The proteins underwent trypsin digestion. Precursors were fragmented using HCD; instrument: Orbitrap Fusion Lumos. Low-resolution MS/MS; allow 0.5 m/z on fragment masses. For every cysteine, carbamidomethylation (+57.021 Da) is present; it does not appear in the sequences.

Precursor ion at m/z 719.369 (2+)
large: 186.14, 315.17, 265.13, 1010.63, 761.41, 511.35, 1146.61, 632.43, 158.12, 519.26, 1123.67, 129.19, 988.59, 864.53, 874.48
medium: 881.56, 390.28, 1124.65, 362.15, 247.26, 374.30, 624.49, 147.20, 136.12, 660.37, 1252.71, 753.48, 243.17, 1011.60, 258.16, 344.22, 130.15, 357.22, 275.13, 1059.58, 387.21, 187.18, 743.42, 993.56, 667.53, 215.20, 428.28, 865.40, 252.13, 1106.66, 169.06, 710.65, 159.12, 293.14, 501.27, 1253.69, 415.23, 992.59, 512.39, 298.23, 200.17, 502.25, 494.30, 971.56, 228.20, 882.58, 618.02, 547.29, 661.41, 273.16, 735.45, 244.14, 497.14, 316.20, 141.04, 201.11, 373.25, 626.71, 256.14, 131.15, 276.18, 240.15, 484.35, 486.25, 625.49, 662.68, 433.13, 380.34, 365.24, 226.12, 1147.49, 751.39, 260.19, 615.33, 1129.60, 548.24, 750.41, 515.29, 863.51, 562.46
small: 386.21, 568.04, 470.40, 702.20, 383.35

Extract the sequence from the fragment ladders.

Neutral precursor mass: 1436.723 Da, from m/z 719.369 at charge 2+.

y ions, from the C-terminus, starting at water plus a proton (19.018):
y1 147.20: +128.18 = K/Q
y2 260.19: +112.99 = L/I
y3 374.30: +114.11 = N
y4 511.35: +137.05 = H
y5 624.49: +113.14 = L/I
y6 753.48: +128.99 = E
y7 881.56: +128.08 = K/Q
y8 1010.63: +129.07 = E
y9 1123.67: +113.04 = L/I
y10 1252.71: +129.04 = E
Mass difference, last y ion to MH+: 185.02 = possibly A + N, or G + K/Q (order not shown)

Reading from the N-terminal end, the b series starts at a proton (1.007):
b2 186.14: +185.13 = possibly A + N, or G + K/Q (order not shown)
b3 315.17: +129.03 = E
b4 428.28: +113.11 = L/I

That gives <185.13>ELE(K/Q)ELHNL(K/Q); these steps do not settle the rest. I and L are not distinguished.

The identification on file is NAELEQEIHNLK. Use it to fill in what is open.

Gap 185.13 -> NA (185.080)
The peptide's calculated mass is 1436.726 Da.

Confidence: high, 99%
Annotation:
m/z 129.19: y_1-18
m/z 147.20: y_1
m/z 158.12: a_2
m/z 169.06: b_2-17
m/z 186.14: b_2
m/z 260.19: y_2
m/z 298.23: b_3-17
m/z 315.17: b_3
m/z 374.30: y_3
m/z 428.28: b_4
m/z 494.30: y_4-17
m/z 511.35: y_4
m/z 512.39: y_4 iso1
m/z 562.46: y_9^2
m/z 624.49: y_5
m/z 625.49: y_5 iso1
m/z 710.65: parent-18^2
m/z 735.45: y_6-18
m/z 753.48: y_6
m/z 863.51: y_7-18
m/z 881.56: y_7
m/z 882.58: y_7 iso1
m/z 992.59: y_8-18
m/z 993.56: y_8-17
m/z 1010.63: y_8
m/z 1011.60: y_8 iso1
m/z 1106.66: y_9-17
m/z 1123.67: y_9
m/z 1124.65: y_9 iso1
m/z 1252.71: y_10
m/z 1253.69: y_10 iso1